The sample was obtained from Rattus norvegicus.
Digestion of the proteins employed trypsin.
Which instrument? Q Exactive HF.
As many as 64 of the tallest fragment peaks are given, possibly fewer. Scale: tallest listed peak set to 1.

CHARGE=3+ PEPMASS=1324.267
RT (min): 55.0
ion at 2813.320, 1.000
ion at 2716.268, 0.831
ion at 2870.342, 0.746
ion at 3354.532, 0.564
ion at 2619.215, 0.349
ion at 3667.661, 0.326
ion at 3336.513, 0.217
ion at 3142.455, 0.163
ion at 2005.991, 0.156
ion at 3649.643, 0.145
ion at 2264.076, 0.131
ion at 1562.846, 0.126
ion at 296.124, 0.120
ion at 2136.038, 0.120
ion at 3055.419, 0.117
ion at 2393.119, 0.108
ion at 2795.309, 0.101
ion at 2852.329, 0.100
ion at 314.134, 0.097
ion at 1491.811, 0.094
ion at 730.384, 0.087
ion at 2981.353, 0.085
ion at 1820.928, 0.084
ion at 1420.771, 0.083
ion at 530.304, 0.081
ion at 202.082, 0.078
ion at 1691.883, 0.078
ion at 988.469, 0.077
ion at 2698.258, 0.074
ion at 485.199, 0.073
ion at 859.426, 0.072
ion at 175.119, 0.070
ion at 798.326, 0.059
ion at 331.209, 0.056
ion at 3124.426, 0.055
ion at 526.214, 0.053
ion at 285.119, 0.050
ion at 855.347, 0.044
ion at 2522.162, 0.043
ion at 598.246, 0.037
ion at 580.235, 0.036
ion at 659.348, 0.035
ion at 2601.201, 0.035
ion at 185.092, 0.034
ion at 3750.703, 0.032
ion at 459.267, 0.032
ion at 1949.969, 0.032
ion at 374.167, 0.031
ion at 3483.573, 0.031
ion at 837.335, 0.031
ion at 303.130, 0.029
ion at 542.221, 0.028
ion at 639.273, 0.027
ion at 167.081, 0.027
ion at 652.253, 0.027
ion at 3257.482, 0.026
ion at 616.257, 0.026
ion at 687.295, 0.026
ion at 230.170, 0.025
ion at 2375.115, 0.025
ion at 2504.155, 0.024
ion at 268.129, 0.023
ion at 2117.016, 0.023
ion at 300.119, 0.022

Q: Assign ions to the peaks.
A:
m/z 175.119: y1
m/z 331.209: y3
m/z 459.267: y4
m/z 530.304: y5
m/z 659.348: y6
m/z 730.384: y7
m/z 859.426: y8
m/z 988.469: y9
m/z 1420.771: y10
m/z 1491.811: y11
m/z 1562.846: y12
m/z 1691.883: y13
m/z 1820.928: y14
m/z 1949.969: y15
m/z 2136.038: y17
m/z 202.082: b2
m/z 303.130: b3
m/z 616.257: b6
m/z 285.119: b3-H2O
m/z 598.246: b6-H2O

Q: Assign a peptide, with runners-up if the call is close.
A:
  NSTPSEPDSGQGPPPEEEEGEEEAAK[TMTpro]EEAEAQGVR [99%]

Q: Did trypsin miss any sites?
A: 1 found, after K26.

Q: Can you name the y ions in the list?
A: y1, y3, y4, y5, y6, y7, y8, y9, y10, y11, y12, y13, y14, y15 and y17.

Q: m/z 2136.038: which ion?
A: The peak at m/z 2136.038 comes from y17, that is, the last 17 residues (EGEEEAAKEEAEAQGVR), charge 1+.